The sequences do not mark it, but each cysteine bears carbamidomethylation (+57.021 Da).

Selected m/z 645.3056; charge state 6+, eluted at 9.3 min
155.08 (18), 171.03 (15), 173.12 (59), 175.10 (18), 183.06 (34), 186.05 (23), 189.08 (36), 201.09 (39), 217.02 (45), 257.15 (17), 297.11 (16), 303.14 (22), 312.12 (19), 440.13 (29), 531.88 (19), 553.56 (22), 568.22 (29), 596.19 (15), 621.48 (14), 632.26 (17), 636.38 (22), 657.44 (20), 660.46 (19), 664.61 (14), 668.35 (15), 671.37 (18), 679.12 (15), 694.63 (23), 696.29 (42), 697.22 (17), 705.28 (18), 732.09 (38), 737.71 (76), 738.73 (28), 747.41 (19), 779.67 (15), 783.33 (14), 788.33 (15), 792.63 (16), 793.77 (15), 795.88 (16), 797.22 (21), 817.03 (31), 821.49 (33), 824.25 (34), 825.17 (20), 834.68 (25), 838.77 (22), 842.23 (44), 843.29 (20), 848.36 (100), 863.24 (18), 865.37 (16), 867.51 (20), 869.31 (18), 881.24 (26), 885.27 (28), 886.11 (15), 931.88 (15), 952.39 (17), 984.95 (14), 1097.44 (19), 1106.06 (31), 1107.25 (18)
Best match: LSEANANNM(ox)NHLPPHPQQQHQQQQQQQQQHQR, 99%
Molecular formula: C157H244N60O54S; Precursor error: -0.3 ppm; Intensity explained: 38%; Bond coverage: 11 of 31; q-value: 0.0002; Protein match: SANT domain protein SMRTER (Smr, Q9U4I2); Protein positions: 422-453; Organism: Drosophila melanogaster
Interpreted peaks:
175.10,y1
303.14,y2
440.13,y3
568.22,y4
696.29,y5
824.25,y6
952.39,y7
865.37,y13^2
1106.06,y17^2
737.71,y17^3
848.36,y20^3
201.09,b2
183.06,b2-H2O
312.12,b3-H2O
173.12,a2
697.22,y5 13C
825.17,y6 13C

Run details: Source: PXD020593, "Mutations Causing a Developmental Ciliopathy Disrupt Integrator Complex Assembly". Organisms in this study: Drosophila melanogaster and Homo sapiens. Recorded for this sample: strain: S2. Protein digestion was performed with trypsin. Acquisition instrument: Orbitrap Fusion. Fragments were measured at unit resolution, so match them within 0.5 m/z.